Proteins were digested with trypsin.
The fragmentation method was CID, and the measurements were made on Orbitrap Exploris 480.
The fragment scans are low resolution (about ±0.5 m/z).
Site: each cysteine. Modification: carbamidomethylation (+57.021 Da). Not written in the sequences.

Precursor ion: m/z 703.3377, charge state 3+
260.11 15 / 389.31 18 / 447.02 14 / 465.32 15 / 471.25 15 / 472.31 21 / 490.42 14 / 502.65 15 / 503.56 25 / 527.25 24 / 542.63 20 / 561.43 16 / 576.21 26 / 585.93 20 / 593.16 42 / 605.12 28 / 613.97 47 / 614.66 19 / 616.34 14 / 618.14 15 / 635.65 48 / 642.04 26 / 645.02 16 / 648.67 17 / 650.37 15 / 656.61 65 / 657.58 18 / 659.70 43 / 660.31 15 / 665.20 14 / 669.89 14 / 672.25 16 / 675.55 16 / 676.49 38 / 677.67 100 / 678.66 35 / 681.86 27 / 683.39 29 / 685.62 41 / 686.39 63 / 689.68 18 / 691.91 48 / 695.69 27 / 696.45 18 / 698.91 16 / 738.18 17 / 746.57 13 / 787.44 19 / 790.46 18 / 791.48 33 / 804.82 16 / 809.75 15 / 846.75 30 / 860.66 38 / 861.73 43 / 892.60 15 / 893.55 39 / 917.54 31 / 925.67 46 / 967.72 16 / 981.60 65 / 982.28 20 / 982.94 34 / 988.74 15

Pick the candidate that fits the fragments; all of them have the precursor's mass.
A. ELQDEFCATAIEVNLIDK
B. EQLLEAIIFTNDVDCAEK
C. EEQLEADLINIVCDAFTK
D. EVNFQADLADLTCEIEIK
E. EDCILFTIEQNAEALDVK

D fits best.

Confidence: firm, 99%
Matched peaks: 260.11 y2, 389.31 y3, 472.31 b4-H2O, 490.42 b4, 618.14 b5, 659.70 b12^2, 672.25 b6-NH3, 791.48 y6, 860.66 b15^2, 892.60 y7, 917.54 b8, 981.60 b17^2